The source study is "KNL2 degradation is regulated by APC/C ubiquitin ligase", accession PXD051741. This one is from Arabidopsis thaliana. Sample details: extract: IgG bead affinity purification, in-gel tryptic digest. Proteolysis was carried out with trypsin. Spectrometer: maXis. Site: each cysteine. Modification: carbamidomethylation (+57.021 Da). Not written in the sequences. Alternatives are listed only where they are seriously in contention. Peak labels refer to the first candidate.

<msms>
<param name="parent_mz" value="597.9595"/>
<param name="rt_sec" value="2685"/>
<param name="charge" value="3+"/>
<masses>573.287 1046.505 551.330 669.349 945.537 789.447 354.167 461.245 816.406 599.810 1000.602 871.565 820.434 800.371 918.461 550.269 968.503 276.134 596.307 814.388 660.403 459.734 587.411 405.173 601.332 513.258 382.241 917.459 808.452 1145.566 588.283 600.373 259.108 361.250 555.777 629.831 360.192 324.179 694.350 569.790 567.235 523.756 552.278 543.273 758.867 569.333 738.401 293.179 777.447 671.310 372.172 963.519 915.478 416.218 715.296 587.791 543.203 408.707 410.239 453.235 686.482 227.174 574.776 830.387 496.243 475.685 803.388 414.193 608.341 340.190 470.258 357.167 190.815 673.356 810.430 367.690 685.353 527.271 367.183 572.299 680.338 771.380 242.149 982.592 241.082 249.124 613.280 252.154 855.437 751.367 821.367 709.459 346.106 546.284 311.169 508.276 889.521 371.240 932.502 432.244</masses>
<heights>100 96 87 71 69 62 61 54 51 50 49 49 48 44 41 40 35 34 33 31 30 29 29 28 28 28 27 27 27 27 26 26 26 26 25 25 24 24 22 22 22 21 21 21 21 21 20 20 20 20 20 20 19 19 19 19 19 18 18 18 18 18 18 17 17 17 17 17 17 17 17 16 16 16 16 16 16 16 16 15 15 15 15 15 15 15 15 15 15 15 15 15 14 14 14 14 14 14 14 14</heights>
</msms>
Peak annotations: 360.19 [y3 +ANR]; 461.25 [y4 +T]; 669.35 [y6 +AH]; 816.41 [y7 +F]; 408.71 [y7++]; 917.46 [y8 +T]; 1046.51 [y9 +E]; 523.76 [y9++]; 1145.57 [y10 +V]; 573.29 [y10++]; 629.83 [y11++ +L]; 694.35 [y12++ +E]; 758.87 [y13++ +E]; 276.13 [b2 +FQ]; 405.17 [b3 +E]; 685.35 [y12-H2O++]; 814.39 [y14-NH3++]; 259.11 [b2-NH3]; 800.37 [b14-H2O++]
Ranking:
- FQEELVETFAHTANR (confidence 99%)
Error: -1.2 ppm
Intensity explained: 28%
Backbone bonds with an ion: 10 of 14
Precursor neutral mass: 1790.857 Da
Residues the ladder does not order: F1-Q2, A10-H11, A13-R15